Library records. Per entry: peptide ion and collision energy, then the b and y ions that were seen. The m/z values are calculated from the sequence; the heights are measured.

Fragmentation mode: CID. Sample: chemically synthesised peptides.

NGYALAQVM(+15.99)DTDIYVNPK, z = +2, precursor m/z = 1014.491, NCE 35
1211.561: 100 [y10]
1509.725: 86 [y13]
1310.630: 75 [y11]
1438.688: 74 [y12]
620.340: 70 [y5]
1670.773: 50 [b15]
358.208: 37 [y3]
1064.526: 37 [y9]
1408.641: 36 [b13]
1784.816: 33 [b16]
817.420: 29 [b8]
949.499: 25 [y8]
457.277: 18 [y4]
848.451: 18 [y7]
1622.809: 17 [y14]
718.352: 16 [b7]
755.366: 14 [y13++]
1571.705: 14 [b14]
811.908: 13 [y14++]
733.424: 12 [y6]
1295.557: 11 [b12]
964.456: 10 [b9]
519.256: 9 [b5]
406.172: 9 [b4]
928.959: 9 [y16++]
1079.483: 8 [b10]
335.135: 8 [b3]
847.427: 8 [y15++]
590.293: 7 [b6]
1693.847: 7 [y15]
1180.530: 6 [b11]
957.469: 5 [y17++]
606.284: 1 [y10++]

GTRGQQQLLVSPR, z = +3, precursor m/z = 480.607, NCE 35
435.233: 100 [b8++]
458.272: 91 [y4]
571.356: 81 [y5]
491.775: 65 [b9++]
359.204: 33 [y3]
684.440: 23 [y6]
541.309: 21 [b10++]
378.691: 21 [b7++]
869.459: 6 [b8]
272.172: 6 [y2]
756.375: 6 [b7]
500.258: 6 [b5]
342.724: 5 [y6++]
286.182: 5 [y5++]
628.316: 5 [b6]
406.753: 5 [y7++]
584.825: 4 [b11++]
314.662: 3 [b6++]
812.499: 3 [y7]
470.782: 2 [y8++]
315.178: 2 [b3]
641.373: 2 [y11++]
175.119: 2 [y1]
229.640: 1 [y4++]
633.352: 1 [b12++]
372.199: 1 [b4]
563.322: 1 [y10++]
982.543: 1 [b9]
180.106: 1 [y3++]
159.076: 1 [b2]
158.092: 1 [b3++]
691.897: 1 [y12++]
940.557: 1 [y8]
1068.616: 1 [y9]

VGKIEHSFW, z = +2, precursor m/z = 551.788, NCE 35
449.743: 100 [b8++]
898.478: 93 [b8]
502.253: 56 [y8++]
664.378: 55 [b6]
205.097: 47 [y1]
473.743: 43 [y7++]
751.410: 40 [b7]
527.319: 35 [b5]
576.257: 34 [y4]
352.166: 33 [y2]
818.383: 31 [y6]
398.276: 23 [b4]
705.299: 20 [y5]
376.208: 14 [b7++]
285.192: 11 [b3]
439.198: 8 [y3]
1003.500: 7 [y8]
353.153: 7 [y5++]
332.692: 5 [b6++]
946.478: 5 [y7]
157.097: 1 [b2]

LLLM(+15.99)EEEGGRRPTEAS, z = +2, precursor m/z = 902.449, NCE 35
814.409: 100 [b14++]
594.784: 72 [y11++]
874.423: 65 [b7]
930.475: 56 [y9]
650.838: 38 [b11++]
873.454: 32 [y8]
530.263: 31 [y10++]
660.331: 30 [y6]
931.444: 25 [b8]
789.365: 24 [y14++]
504.230: 22 [y5]
1059.518: 22 [y10]
1300.668: 21 [b11]
749.888: 20 [b13++]
732.823: 19 [y13++]
745.380: 17 [b6]
659.305: 16 [y12++]
816.432: 16 [y7]
465.741: 16 [y9++]
1144.567: 15 [b10]
1188.560: 12 [y11]
487.295: 11 [b4]
699.364: 11 [b12++]
616.337: 10 [b5]
340.259: 8 [b3]
407.177: 4 [y4]
1317.603: 4 [y12]
988.466: 4 [b9]
1627.811: 2 [b14]
437.230: 2 [y8++]
1577.722: 1 [y14]
1464.638: 1 [y13]
1498.768: 1 [b13]
306.130: 1 [y3]

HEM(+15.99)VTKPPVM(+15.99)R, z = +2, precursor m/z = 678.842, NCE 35
615.328: 100 [y5]
742.355: 37 [b6]
610.312: 22 [y10++]
743.423: 20 [y6]
545.791: 19 [y9++]
844.471: 15 [y7]
513.213: 14 [b4]
1090.575: 11 [y9]
267.109: 10 [b2]
943.539: 8 [y8]
414.144: 4 [b3]
518.268: 4 [b9++]
518.276: 4 [y4]
1182.565: 3 [b10]
421.223: 2 [y3]
308.168: 2 [y5++]
1035.529: 1 [b9]
591.786: 1 [b10++]
1219.617: 1 [y10]
322.154: 1 [y2]
468.734: 1 [b8++]
936.461: 1 [b8]
839.408: 1 [b7]

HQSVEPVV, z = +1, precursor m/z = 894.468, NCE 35
581.268: 100 [b5]
777.389: 43 [b7]
452.225: 9 [b4]
266.125: 8 [b2]
314.207: 7 [y3]
757.409: 7 [y7]
353.157: 4 [b3]
678.321: 3 [b6]
443.250: 2 [y4]
629.350: 2 [y6]
542.318: 1 [y5]